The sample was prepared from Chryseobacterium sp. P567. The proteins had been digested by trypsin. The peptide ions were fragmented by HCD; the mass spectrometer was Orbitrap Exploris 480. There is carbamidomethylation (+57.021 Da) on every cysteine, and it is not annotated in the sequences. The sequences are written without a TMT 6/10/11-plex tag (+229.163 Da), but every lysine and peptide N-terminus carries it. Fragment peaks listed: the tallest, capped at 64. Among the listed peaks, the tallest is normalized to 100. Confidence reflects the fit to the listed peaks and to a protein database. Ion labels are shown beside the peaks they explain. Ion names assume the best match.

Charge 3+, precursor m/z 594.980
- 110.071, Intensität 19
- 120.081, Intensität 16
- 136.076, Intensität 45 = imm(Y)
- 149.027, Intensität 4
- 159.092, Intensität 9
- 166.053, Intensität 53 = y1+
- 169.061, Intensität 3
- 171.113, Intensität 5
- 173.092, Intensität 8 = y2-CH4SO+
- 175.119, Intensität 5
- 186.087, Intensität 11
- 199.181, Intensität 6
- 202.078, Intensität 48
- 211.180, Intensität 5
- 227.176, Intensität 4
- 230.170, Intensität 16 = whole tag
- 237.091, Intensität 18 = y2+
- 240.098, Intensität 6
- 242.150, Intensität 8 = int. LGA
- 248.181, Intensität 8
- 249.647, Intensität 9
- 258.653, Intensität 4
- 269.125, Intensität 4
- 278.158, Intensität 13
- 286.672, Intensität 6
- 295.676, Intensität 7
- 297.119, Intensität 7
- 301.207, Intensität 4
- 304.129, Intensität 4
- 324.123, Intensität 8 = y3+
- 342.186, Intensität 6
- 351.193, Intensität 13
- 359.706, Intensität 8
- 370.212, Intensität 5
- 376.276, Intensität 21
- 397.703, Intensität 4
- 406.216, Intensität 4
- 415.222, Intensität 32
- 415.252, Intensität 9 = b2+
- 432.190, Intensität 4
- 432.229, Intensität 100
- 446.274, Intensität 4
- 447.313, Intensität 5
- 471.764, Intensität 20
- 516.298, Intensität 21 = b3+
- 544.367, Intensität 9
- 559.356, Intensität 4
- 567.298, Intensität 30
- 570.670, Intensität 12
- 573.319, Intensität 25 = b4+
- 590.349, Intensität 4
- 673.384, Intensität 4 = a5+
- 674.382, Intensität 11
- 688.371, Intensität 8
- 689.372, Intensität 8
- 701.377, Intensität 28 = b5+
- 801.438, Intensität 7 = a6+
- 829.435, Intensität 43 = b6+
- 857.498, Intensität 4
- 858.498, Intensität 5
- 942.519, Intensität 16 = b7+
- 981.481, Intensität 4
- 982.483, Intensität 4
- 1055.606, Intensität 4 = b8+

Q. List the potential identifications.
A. GQTGQQLLLGAYSAM[Oxidation]
Posterior probability: 99%

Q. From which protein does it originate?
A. succinate dehydrogenase (EG352_12545, A0AAD0YW49, Chryseobacterium indologenes), residues 161 to 175; the same sequence is also encoded elsewhere (other genes: 4).

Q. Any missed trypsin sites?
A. No.

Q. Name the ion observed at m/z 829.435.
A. The annotation at m/z 829.435 is b6+, which stands for the first 6 residues (GQTGQQ), charge 1+.